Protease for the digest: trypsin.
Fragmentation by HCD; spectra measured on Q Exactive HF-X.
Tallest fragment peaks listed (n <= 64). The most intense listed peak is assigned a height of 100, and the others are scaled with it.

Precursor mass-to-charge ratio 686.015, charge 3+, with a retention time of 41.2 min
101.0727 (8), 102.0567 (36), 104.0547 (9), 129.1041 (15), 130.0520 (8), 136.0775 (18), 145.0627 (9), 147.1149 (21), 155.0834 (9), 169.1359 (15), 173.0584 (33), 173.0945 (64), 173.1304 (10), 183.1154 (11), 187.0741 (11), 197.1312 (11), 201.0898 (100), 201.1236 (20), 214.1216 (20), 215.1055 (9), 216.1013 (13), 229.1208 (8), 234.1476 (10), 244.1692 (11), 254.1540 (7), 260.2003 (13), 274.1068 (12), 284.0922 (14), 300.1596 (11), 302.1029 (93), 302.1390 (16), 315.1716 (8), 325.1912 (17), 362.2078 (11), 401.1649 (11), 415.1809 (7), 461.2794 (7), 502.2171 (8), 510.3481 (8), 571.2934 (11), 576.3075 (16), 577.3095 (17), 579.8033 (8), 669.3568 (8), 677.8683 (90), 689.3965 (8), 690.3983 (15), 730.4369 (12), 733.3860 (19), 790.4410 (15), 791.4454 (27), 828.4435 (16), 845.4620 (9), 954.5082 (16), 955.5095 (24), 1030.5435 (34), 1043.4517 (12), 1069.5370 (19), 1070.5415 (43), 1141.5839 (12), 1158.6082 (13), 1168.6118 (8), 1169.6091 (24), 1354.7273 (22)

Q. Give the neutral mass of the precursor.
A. Evaluating 3 × (m/z − 1.00728) gives 2055.023 Da.

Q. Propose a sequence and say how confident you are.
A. {"DGEVTAEPVQGQN[+0.9840]GYHIIK": "almost certain"}

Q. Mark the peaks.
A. imm. Q = 101.0727; imm. E = 102.0567; y1-H2O = 129.1041; imm. Y = 136.0775; a2 = 145.0627; y1 = 147.1149; b2 = 173.0584; y2 = 260.2003; a3 = 274.1068; b3-H2O = 284.0922; b3 = 302.1029; int TAE = 302.1390; int PVQ = 325.1912; b5 = 502.2171; y4 = 510.3481; y10-NH3 2+ = 571.2934; y10 2+ = 579.8033; y12-NH3 2+ = 669.3568; y12 2+ = 677.8683; y6 = 730.4369; y13-H2O 2+ = 733.3860; y15 2+ = 828.4435; y7 = 845.4620; y9 = 1030.5435; y10-NH3 = 1141.5839; y10 = 1158.6082; y12 = 1354.7273

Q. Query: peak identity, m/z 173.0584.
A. m/z: 173.0584 | Ion: b2 | Description: the first 2 residues (DG), charge 1+